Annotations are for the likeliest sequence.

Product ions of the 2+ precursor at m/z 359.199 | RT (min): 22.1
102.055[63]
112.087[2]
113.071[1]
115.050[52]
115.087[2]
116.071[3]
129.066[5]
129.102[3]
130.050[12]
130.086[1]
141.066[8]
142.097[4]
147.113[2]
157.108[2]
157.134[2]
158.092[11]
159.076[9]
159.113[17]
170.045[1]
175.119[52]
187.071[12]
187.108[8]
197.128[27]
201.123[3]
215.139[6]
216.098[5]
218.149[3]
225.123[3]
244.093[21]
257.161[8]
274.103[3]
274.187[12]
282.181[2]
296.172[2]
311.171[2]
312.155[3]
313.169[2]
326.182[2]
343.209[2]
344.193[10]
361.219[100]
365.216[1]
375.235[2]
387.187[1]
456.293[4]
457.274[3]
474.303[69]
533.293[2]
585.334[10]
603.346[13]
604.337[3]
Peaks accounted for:
y1	175.119
y2	274.187
y3	361.219
y4	474.303
y5	603.346
b2	115.050
b3	244.093
y1-H2O	157.108
y1-NH3	158.092
y2-NH3	257.161
y3-H2O	343.209
y3-NH3	344.193
y4-H2O	456.293
y4-NH3	457.274
y5-H2O	585.334
a3	216.098
internal GE-CO	159.076
internal SV-CO	159.113
internal GE	187.071
internal SV	187.108
internal IS	201.123
internal GEIS	387.187
Imm-E	102.055
Imm-R-NH3	112.087
Best match: GGEISVR, probability 0.99
Modifications: none
Share of listed intensity explained: 82%
Observed mass: 716.383 Da
Stretches of unproven order: none

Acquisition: The sample originates from Synechococcus elongatus PCC 7942 = FACHB-805. Experimental condition: strain: PCC 7942; material: isolated thylakoid membranes; genotype: wild type; medium: BG11; treatment: growth light (40 µmol photons m-2 s-1); time: 14 days. The protease used was trypsin. Spectra from Q Exactive.